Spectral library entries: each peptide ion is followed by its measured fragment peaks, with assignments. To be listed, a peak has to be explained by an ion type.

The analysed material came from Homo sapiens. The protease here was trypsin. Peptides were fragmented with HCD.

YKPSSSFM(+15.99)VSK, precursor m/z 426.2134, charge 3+
BEGIN PEAKS
> [120.081, 63.6] immonium F
> [129.102, 100.0] y1-H2O+
> [130.086, 15.6] y1-NH3+
> [136.076, 48.4] immonium Y
> [147.113, 22.3] y1+
> [157.097, 13.8] internal-PS-CO
> [167.082, 8.0] internal-PS-H2O
> [185.092, 12.2] internal-PS
> [187.108, 3.6] internal-VS
> [207.113, 14.0] internal-SF-CO
> [216.135, 17.0] y2-H2O+
> [219.117, 7.1] internal-M(+15.99)V-CO
> [226.155, 3.1] internal-KP
> [234.145, 47.8] y2+
> [235.108, 3.6] internal-SF
> [247.113, 6.6] internal-M(+15.99)V
> [254.113, 7.9] internal-PSS-H2O
> [272.125, 4.6] internal-PSS
> [275.139, 4.0] b2-NH3+
> [292.166, 8.8] b2+
> [295.112, 6.0] internal-FM(+15.99)
> [314.161, 4.3] y5++
> [333.213, 25.3] y3+
> [416.250, 28.1] y4-CH4SO+
> [480.249, 22.1] y4+
> [563.321, 12.3] y5-CH4SO+
> [627.318, 11.3] y5+
> [650.352, 6.5] y6-CH4SO+
> [714.353, 4.5] y6+
> [737.384, 5.1] y7-CH4SO+
> [801.385, 3.1] y7+
> [824.413, 4.0] y8-CH4SO+
> [888.417, 3.3] y8+
END PEAKS
Certainty: 99%

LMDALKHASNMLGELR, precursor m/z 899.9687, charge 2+
BEGIN PEAKS
> [110.072, 10.4] immonium H
> [157.134, 14.8] internal-AL-CO
> [175.119, 14.3] y1+
> [185.128, 15.5] internal-AL
> [217.137, 9.6] a2+
> [242.188, 7.4] internal-LK
> [288.203, 17.8] y2+
> [300.155, 13.9] internal-DAL
> [318.109, 8.0] internal-MDA
> [360.159, 23.2] b3+
> [403.202, 7.3] a4+
> [413.241, 11.5] internal-LGEL
> [431.196, 39.4] b4+
> [474.270, 9.0] y4+
> [516.288, 12.9] a5+
> [544.280, 16.0] b5+
> [564.286, 10.7] y10++
> [628.337, 15.2] y11++
> [720.392, 20.2] y13++
> [777.907, 9.5] y14++
> [791.424, 27.2] b7-H2O+
> [832.433, 7.9] y7+
> [880.477, 10.2] b8+
> [890.963, 10.1] precursor-H2O++
> [891.462, 20.2] precursor-NH3++
> [919.469, 29.2] y8+
> [990.504, 48.9] y9+
> [1127.564, 100.0] y10+
> [1255.657, 33.1] y11+
END PEAKS
Certainty: 99%

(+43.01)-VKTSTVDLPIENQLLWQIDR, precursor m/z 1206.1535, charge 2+
BEGIN PEAKS
> [175.119, 9.9] y1+
> [183.149, 1.9] internal-LP-CO
> [211.144, 1.9] internal-LP
> [254.149, 4.5] b2-NH3+
> [271.176, 18.9] b2+
> [290.145, 7.7] y2+
> [355.197, 5.2] b3-NH3+
> [372.225, 12.8] b3+
> [403.229, 8.3] y3+
> [459.254, 2.0] b4+
> [531.289, 17.6] y4+
> [542.289, 4.3] b5-H2O+
> [642.339, 1.8] b6-NH3+
> [717.366, 24.7] y5+
> [757.378, 4.1] b7-NH3+
> [774.395, 4.8] b7+
> [830.448, 9.7] y6+
> [869.465, 4.3] b8-H2O+
> [887.478, 1.9] b8+
> [943.536, 6.3] y7+
> [1071.589, 4.6] y8+
> [1110.561, 4.0] b19-NH3++
> [1185.643, 14.4] y9+
> [1314.685, 9.3] y10+
> [1427.750, 3.6] y11+
> [1507.804, 3.8] y12-NH3+
> [1508.797, 6.4] y12-NH3+ iso1
> [1524.817, 100.0] y12+
> [1637.902, 17.0] y13+
> [1735.909, 1.8] y14-NH3+
> [1752.926, 31.6] y14+
> [1851.980, 5.1] y15+
> [1852.989, 10.3] y15+ iso1
> [1953.018, 3.4] y16+
> [2040.077, 3.9] y17+
> [2041.066, 6.3] y17+ iso1
END PEAKS
Certainty: 99%